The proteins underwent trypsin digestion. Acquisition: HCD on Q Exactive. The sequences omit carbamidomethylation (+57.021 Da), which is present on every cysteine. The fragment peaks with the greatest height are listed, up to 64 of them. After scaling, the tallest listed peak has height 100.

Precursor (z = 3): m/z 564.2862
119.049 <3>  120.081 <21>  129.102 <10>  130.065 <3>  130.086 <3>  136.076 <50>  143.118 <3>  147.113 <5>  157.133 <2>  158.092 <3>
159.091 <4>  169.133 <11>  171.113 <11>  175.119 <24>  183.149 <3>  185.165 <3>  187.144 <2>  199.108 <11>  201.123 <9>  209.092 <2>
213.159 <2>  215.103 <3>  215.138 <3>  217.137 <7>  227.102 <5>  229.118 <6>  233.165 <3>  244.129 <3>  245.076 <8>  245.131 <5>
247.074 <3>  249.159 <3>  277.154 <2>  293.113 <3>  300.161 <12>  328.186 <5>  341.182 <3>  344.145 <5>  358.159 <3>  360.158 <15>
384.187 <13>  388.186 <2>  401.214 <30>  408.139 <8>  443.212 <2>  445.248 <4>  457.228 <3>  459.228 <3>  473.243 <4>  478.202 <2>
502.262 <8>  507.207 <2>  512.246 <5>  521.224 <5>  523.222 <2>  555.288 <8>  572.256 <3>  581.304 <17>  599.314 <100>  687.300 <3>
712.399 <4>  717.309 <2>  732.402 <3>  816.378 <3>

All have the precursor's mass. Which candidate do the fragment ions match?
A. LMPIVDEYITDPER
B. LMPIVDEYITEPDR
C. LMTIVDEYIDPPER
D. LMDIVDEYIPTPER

D.

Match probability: 99%
Peak annotations:
* 136.08 = Imm-Y
* 158.09 = y1-NH3
* 171.11 = int(PT-CO)
* 175.12 = y1
* 185.17 = int(IV-CO)
* 199.11 = int(PT)
* 201.12 = int(DI-CO)
* 209.09 = int(PE-H2O)
* 213.16 = int(IV)
* 215.10 = int(VD)
* 217.14 = a2
* 227.10 = int(PE)
* 229.12 = int(DI)
* 245.08 = int(DE)
* 245.13 = b2
* 247.07 = int(MD)
* 249.16 = int(YI-CO)
* 277.15 = int(YI)
* 293.11 = int(EY)
* 300.16 = y5 2+
* 328.19 = int(DIV)
* 344.15 = int(VDE)
* 360.16 = b3
* 384.19 = y3-NH3
* 401.21 = y3
* 408.14 = int(DEY)
* 443.21 = int(DIVD)
* 445.25 = a4
* 457.23 = int(IVDE)
* 459.23 = int(MDIV)
* 473.24 = b4
* 502.26 = y4
* 507.21 = int(VDEY)
* 521.22 = int(DEYI)
* 581.30 = y5-H2O
* 599.31 = y5
* 712.40 = y6
* 816.38 = b7